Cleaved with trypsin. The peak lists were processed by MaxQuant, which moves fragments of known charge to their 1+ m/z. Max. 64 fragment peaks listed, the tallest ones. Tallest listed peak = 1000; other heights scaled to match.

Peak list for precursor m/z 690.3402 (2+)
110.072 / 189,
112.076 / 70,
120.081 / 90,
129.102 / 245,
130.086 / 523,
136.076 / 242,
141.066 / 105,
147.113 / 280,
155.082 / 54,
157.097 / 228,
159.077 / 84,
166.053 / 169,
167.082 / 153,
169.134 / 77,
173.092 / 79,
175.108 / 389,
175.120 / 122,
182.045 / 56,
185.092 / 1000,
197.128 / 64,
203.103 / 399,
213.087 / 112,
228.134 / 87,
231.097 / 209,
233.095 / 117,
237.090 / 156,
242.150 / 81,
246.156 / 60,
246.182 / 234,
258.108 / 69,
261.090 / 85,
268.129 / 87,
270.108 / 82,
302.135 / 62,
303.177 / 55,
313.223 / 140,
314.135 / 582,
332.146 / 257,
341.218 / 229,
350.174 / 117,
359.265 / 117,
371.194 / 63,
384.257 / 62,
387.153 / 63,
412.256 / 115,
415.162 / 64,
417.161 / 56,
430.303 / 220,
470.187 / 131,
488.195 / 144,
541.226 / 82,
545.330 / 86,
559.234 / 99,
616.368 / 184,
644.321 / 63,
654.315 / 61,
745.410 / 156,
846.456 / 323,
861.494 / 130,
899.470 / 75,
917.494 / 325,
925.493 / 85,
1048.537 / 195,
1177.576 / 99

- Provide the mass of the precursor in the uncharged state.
  The expression (m/z − 1.00728) × 2 evaluates to 1378.666 Da.

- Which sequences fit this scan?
  TTEMATEADAIVK
How sure: 0.99

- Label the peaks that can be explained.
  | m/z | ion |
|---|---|
| 147.113 | y1+ |
| 246.182 | y2+ |
| 359.265 | y3+ |
| 430.303 | y4+ |
| 545.330 | y5+ |
| 616.368 | y6+ |
| 745.410 | y7+ |
| 846.456 | y8+ |
| 917.494 | y9+ |
| 1048.537 | y10+ |
| 1177.576 | y11+ |
| 203.103 | b2+ |
| 332.146 | b3+ |
| 129.102 | y1-H2O+ |
| 130.086 | y1-NH3+ |
| 185.092 | b2-H2O+ |
| 314.135 | b3-H2O+ |
| 175.108 | a2+ |
| 155.082 | int AT-H2O |
| 173.092 | int AT |
| 213.087 | int TE-H2O |
| 231.097 | int TE |
| 233.095 | int EM-CO |
| 258.108 | int ADA |
| 261.090 | int EM |
| 302.135 | int ATE |
| 371.194 | int ADAI |
| 387.153 | int EADA |
| 417.161 | int TEAD |